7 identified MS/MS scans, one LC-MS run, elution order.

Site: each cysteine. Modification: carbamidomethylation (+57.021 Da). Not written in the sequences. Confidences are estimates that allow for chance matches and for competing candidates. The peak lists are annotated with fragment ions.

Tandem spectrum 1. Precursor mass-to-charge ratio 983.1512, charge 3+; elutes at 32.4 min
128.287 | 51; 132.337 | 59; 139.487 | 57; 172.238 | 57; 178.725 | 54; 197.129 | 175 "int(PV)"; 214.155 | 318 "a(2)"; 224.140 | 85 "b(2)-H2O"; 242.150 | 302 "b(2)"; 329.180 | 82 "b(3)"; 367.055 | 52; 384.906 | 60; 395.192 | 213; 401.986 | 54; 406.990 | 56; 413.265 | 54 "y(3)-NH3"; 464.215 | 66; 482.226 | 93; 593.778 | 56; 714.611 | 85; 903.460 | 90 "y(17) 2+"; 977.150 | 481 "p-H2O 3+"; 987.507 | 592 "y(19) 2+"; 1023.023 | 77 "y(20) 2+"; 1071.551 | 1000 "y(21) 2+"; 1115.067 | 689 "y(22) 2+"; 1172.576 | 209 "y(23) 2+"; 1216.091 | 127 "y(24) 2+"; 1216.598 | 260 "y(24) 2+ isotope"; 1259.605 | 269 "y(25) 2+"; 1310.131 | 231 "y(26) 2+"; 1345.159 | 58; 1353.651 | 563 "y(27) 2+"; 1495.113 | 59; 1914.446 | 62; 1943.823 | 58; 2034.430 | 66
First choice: QLSTSSDSPAPASSSSQVTASTSQQPVRR (0.90)
Modifications: none | Error: +1.3 ppm | Order taken from the database: Q1-L2, P11-A12, S13-R29

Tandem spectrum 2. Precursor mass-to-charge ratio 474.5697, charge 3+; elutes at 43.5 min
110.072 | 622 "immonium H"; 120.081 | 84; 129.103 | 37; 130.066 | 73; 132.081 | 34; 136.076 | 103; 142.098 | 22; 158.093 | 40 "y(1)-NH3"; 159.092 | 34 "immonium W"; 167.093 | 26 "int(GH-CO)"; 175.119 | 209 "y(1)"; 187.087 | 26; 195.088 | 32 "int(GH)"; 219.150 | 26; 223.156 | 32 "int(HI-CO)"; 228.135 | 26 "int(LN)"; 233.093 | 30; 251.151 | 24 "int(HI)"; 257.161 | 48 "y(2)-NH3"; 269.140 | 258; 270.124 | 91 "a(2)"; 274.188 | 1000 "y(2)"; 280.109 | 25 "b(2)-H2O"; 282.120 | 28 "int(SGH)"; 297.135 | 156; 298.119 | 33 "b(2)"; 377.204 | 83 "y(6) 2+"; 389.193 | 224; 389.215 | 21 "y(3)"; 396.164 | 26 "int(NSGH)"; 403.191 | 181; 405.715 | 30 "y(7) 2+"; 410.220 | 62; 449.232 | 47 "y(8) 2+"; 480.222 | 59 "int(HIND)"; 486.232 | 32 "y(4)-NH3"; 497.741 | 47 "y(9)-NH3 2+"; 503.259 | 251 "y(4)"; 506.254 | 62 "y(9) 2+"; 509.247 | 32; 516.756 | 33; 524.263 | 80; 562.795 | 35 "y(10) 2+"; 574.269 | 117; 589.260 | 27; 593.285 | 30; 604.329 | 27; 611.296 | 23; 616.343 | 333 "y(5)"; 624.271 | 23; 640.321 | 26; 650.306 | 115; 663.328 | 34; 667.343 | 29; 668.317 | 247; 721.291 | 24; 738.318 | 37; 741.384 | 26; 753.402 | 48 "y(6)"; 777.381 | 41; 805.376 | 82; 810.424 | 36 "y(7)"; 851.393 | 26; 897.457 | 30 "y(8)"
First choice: (pyro)-QWLNSGHINDVR (0.99)
Modifications: cyclisation to pyroglutamate on the N-terminus | Error: +1.8 ppm | Order taken from the database: Q1-W2

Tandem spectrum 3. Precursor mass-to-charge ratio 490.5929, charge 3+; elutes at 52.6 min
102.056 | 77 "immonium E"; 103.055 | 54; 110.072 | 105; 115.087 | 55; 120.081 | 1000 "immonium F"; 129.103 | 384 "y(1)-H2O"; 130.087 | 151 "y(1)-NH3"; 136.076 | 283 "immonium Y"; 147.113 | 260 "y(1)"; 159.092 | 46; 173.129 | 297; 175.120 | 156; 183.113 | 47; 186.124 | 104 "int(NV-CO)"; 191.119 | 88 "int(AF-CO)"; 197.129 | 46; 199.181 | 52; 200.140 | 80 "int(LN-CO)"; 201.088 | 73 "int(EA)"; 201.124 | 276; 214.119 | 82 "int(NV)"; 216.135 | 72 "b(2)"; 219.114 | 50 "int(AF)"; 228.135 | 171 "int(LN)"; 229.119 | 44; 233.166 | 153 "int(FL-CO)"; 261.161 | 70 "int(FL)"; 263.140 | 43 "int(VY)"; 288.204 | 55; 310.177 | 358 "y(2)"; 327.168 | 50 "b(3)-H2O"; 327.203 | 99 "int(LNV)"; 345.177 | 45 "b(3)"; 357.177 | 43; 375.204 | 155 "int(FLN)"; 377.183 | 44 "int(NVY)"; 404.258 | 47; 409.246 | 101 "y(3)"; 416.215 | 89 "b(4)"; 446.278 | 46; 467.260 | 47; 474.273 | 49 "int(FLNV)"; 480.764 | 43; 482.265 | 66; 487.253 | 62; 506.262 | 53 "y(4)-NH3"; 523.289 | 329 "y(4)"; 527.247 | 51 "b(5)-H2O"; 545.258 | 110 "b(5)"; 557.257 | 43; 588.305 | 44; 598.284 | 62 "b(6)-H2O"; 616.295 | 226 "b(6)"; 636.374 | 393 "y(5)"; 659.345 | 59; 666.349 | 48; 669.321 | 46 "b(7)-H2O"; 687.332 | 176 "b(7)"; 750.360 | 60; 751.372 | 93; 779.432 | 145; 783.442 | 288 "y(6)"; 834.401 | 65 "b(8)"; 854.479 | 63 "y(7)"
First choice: SKEAEAAFLNVYK (0.99)
Modifications: none | Error: +0.5 ppm | Order taken from the database: S1-K2

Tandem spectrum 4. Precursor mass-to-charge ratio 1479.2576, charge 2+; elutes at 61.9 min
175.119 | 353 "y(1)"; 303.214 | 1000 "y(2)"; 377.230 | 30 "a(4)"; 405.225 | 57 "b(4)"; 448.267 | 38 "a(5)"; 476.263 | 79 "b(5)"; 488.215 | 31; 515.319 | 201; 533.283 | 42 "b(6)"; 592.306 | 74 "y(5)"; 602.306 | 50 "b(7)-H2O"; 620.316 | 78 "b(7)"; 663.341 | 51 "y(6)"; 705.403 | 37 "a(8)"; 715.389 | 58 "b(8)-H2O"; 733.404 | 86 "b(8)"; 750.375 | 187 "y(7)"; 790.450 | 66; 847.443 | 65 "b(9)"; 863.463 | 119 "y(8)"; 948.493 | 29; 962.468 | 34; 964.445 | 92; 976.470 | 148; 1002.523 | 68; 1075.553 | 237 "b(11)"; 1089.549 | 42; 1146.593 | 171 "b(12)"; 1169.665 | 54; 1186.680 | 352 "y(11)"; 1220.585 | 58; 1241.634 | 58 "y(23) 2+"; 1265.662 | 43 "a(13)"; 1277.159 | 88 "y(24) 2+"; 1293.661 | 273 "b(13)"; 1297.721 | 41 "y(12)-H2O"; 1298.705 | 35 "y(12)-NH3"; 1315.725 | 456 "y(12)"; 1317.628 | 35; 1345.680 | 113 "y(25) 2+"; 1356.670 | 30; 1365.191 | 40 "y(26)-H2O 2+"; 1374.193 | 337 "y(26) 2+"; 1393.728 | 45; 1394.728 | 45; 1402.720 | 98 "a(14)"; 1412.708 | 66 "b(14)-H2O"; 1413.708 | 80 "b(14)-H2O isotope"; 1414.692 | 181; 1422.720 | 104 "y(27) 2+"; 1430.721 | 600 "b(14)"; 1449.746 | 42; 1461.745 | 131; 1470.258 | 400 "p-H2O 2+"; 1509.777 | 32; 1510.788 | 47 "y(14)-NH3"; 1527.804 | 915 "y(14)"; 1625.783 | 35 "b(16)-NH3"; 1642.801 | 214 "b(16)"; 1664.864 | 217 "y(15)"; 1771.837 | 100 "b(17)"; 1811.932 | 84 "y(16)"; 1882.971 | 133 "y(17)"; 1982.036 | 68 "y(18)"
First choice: LPGHAGSINEVAFHPDEPIIISASSDKR (0.99)
Modifications: none | Error: -1.2 ppm | Order taken from the database: P15-D16, P18-I20, S24-D26

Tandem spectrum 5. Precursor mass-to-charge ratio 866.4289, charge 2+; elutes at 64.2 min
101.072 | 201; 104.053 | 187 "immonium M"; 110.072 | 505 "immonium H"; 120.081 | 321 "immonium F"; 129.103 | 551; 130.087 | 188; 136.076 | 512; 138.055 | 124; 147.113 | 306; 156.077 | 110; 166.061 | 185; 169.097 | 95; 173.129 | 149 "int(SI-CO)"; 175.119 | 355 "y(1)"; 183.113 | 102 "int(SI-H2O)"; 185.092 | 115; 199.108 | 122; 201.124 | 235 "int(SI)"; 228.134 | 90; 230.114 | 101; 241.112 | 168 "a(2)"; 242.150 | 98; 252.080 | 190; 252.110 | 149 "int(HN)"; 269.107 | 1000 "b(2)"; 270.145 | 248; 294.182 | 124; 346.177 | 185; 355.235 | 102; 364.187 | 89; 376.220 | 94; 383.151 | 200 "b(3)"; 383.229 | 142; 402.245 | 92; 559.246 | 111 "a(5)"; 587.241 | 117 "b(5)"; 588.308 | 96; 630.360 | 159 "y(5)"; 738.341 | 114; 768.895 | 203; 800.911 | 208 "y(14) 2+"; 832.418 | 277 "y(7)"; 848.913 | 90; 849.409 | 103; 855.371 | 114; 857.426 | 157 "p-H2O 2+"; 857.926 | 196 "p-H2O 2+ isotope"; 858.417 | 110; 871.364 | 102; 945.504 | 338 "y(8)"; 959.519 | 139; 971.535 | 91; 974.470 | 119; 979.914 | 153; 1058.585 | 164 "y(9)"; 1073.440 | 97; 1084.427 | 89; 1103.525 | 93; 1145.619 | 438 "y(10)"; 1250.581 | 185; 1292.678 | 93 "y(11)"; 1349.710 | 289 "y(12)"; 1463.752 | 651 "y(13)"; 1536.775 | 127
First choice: MHNGFSIISDNEVIR (0.99)
Modifications: none | Error: +1.3 ppm | Order taken from the database: S9-D10, N11-I14

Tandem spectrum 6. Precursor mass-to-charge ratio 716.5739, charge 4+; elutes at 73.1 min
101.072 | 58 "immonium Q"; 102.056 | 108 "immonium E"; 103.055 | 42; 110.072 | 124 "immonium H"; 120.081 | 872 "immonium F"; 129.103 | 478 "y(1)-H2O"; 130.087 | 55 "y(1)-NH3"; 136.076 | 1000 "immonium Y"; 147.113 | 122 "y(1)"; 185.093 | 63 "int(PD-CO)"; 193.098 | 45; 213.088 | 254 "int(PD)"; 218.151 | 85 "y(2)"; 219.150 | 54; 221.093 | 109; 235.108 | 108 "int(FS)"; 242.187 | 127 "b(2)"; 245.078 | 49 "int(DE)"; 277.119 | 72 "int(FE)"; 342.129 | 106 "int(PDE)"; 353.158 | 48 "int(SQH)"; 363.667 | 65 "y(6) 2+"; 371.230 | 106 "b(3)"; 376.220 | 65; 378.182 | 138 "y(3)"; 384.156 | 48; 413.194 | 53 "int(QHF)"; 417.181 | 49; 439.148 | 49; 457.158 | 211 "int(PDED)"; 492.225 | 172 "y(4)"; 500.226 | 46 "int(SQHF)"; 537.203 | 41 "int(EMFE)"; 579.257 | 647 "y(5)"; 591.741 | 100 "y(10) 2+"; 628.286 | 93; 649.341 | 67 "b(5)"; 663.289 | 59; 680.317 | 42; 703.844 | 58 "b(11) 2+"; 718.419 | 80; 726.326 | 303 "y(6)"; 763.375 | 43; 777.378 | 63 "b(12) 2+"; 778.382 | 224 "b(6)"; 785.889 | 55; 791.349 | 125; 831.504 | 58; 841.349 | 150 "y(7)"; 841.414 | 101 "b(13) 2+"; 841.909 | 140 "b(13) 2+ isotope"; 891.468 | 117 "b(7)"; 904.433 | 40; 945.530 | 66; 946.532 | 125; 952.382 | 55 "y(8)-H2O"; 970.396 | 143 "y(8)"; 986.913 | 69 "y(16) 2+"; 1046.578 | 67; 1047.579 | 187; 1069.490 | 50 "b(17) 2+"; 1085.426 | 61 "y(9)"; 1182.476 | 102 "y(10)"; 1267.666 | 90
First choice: LKEMFEIYSQHFQPDEDFSNCAK (0.99)
Modifications: only the fixed ones | Error: +1.2 ppm | Order taken from the database: L1-K2, M4-F5, Y8-H11

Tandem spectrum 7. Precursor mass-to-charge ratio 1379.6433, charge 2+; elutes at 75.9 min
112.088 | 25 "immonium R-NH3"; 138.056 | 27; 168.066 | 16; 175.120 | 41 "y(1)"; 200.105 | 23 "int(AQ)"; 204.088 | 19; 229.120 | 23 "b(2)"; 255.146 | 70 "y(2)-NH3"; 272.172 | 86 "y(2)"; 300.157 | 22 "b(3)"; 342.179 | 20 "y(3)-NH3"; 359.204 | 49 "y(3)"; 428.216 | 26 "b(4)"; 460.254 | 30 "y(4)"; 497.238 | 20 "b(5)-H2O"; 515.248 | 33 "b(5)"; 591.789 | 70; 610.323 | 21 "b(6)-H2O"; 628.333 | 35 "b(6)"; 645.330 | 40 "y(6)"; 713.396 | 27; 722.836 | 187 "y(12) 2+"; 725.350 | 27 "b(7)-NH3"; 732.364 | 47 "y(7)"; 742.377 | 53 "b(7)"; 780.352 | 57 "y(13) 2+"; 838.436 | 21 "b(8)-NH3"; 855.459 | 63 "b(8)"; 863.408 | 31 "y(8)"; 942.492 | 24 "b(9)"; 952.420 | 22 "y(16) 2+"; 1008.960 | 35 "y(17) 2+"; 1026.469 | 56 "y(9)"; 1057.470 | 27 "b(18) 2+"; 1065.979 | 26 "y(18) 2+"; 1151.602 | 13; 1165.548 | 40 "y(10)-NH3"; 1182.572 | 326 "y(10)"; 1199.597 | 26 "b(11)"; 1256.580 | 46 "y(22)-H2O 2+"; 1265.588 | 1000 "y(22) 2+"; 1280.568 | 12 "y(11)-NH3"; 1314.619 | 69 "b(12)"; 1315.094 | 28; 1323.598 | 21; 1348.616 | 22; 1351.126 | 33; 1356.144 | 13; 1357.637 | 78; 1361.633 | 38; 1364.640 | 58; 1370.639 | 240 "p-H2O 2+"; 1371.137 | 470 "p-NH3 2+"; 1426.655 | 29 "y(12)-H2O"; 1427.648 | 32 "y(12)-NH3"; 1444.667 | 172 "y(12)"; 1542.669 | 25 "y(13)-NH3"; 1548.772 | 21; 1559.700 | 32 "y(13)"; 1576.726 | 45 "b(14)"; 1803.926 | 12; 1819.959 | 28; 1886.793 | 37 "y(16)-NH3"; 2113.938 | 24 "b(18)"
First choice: LDAQSLNLSQEDFDRYMSGQTSPR (0.99)
Modifications: none | Error: +2.0 ppm | Order taken from the database: L1-D2, Q10-E11, F13-D14, G19-Q20

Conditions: Taxon: Homo sapiens. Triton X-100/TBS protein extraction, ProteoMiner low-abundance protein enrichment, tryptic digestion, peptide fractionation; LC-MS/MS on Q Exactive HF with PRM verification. Sample details: material: bladder tissue; method: LC-MS/MS, Q Exactive HF. Protease: trypsin. Fragmentation = HCD.